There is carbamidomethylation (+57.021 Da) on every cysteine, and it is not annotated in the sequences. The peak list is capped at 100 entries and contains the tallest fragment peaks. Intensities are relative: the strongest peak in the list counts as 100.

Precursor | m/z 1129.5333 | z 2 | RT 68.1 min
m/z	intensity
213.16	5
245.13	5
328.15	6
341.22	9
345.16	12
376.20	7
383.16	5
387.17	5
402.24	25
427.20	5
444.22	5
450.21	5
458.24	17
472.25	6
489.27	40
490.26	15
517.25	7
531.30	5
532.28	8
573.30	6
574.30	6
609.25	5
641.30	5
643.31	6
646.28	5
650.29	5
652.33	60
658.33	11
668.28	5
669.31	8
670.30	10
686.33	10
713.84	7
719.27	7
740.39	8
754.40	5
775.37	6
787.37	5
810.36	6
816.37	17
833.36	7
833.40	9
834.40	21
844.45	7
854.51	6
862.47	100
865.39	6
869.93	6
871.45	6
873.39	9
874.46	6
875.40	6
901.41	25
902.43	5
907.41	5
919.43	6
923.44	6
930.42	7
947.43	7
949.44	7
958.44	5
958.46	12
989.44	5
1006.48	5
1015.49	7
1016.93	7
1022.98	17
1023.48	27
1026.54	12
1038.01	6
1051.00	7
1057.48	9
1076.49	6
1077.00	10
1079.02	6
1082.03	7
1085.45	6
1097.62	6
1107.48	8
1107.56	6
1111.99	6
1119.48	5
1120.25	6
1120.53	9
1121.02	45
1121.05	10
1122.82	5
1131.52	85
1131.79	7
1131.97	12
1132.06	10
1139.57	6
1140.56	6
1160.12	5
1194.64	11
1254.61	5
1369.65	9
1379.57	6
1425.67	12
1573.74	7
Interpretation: VNMLGGNFGGGDNYPIYSGPTK
Est. probability: 99%
Modified residues: none
Monoisotopic mass: 2257.0474 Da
Share of listed intensity explained: 43%
Bonds covered: 12 of 21
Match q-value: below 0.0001
Observed mass: 2257.052 Da
Residues the ladder does not order: V1-N2, G5-N7, N13-Y14, P15-I16, G19-K22
Explained peaks:
402.24	y4
489.27	y5
652.33	y6
862.47	y8
1139.57	y10
1254.61	y11
1425.67	y14
1022.98	y20(2+)
345.16	b3
458.24	b4
686.33	b7
833.40	b8
947.43	b10
844.45	y8-H2O
669.31	b7-NH3
816.37	b8-NH3
873.39	b9-NH3
930.42	b10-NH3
1379.57	b14-NH3
658.33	a7
1120.53	precursor-H2O(2+)
1121.02	precursor-NH3(2+)
245.13	int ML
1023.48	y20(2+)+i

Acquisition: Material from Adineta vaga was analysed. Recorded for this sample: material: whole animal soluble protein extract. Proteolysis was carried out with trypsin. The experiment used timsTOF Pro as its mass spectrometer.